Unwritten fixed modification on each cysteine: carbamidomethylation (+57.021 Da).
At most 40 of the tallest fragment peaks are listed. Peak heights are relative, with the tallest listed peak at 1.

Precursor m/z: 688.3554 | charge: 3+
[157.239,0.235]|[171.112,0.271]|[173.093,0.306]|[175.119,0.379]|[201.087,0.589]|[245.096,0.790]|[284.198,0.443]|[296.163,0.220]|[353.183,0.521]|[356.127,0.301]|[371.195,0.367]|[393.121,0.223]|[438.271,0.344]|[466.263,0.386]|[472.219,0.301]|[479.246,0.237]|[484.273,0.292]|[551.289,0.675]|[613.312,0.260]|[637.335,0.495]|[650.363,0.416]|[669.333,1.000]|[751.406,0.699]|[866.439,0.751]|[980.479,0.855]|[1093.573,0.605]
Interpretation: EAIGILEPM[Oxidation]LNDTVNYVR (0.99)
Precursor error: +1.9 ppm
Share of listed intensity explained: 84%
Bond coverage: 11 of 17
Organism: Ramazzottius varieornatus
Measured neutral mass: 2062.044 Da
Annotation: y1 175.119, y4 551.289, y5 650.363, y6 751.406, y7 866.439, y8 980.479, y9 1093.573, y11++ 669.333, b2 201.087, b4 371.195, b5 484.273, y11-CH4SO++ 637.335, b3-H2O 296.163, b4-H2O 353.183, b5-H2O 466.263, a2 173.093, IG internal 171.112, PM[Oxidation] internal 245.096, IGI internal 284.198

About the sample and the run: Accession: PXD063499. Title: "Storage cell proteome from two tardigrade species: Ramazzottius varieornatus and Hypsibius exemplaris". Species in the dataset: Ramazzottius varieornatus and Hypsibius exemplaris. Conditions of this sample: material: storage cells; treatment: starved 48 h. Protease for the digest: trypsin. Peptides were fragmented with HCD and the spectra were recorded on Orbitrap Exploris 480.